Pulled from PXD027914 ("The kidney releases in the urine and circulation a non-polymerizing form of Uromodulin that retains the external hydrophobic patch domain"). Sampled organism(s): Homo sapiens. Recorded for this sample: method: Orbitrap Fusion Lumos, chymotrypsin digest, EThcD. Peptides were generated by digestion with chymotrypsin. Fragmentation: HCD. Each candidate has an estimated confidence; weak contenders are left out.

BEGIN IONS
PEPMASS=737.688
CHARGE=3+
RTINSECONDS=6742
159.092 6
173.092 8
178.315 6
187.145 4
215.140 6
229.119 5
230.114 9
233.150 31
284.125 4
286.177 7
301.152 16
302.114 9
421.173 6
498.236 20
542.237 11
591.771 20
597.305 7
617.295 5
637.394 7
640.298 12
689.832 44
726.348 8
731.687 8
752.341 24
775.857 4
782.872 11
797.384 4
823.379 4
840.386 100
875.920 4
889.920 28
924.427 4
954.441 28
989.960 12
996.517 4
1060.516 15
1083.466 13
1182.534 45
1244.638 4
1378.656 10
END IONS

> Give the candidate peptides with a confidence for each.
SAC(+57.02)HNERLDVPVWDVEATL
Conf.: firm, 99%

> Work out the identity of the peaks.
ion	m/z
immonium W	159.092
int. AT	173.092
y2-18	215.140
int. LD	229.119
y2	233.150
y3-18	286.177
int. WD	302.114
int. PVWD	498.236
b9^2	542.237
b10^2	591.771
int. PVWDV	597.305
b11^2	640.298
b12^2	689.832
int. PVWDVE	726.348
parent-18^3	731.687
b13^2	782.872
b14^2	840.386
b15^2	889.920
b16^2	954.441
b17^2	989.960
b9	1083.466
b10	1182.534
b12	1378.656

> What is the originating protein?
Sulfhydryl oxidase 1 (QSOX1, O00391), residues 510 to 528.

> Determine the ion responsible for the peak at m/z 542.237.
The peak at m/z 542.237 belongs to b9^2, i.e. the first 9 residues (SACHNERLD), charge 2+.

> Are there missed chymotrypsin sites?
The sequence shows 2: after L8 and W13.

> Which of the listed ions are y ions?
y2.